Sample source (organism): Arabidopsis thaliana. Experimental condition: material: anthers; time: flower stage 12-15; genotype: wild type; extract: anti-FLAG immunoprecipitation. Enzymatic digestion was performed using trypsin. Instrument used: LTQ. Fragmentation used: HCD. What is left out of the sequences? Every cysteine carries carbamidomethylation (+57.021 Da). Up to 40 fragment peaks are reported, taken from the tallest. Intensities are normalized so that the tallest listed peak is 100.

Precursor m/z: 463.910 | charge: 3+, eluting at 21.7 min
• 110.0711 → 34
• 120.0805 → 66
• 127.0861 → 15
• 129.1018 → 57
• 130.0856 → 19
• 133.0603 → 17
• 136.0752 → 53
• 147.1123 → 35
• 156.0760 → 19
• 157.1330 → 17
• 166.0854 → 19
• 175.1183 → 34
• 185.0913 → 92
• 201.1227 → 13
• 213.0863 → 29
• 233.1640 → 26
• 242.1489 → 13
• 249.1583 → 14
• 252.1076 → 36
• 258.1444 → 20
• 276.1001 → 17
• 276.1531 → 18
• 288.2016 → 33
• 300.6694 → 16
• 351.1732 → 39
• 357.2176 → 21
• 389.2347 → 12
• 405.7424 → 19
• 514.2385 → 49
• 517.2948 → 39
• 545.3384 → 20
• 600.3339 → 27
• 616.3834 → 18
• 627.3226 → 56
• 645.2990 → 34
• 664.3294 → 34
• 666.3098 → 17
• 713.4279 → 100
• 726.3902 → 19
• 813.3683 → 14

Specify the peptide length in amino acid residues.
12 amino acid residues.

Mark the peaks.
110.0711 imm(H), 129.1018 y1-H2O, 130.0856 y1-NH3, 136.0752 imm(Y), 147.1123 y1, 242.1489 int. GAI, 252.1076 b2, 258.1444 y2-H2O, 276.1001 int. M[+15.9949]GA, 276.1531 y2, 351.1732 b3, 389.2347 y3, 514.2385 b4, 517.2948 y5, 600.3339 y6-CH4SO, 627.3226 b5, 664.3294 y6, 726.3902 b6

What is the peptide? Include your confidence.
NHVYLVM[+15.9949]GAIEK (near certain, 99%)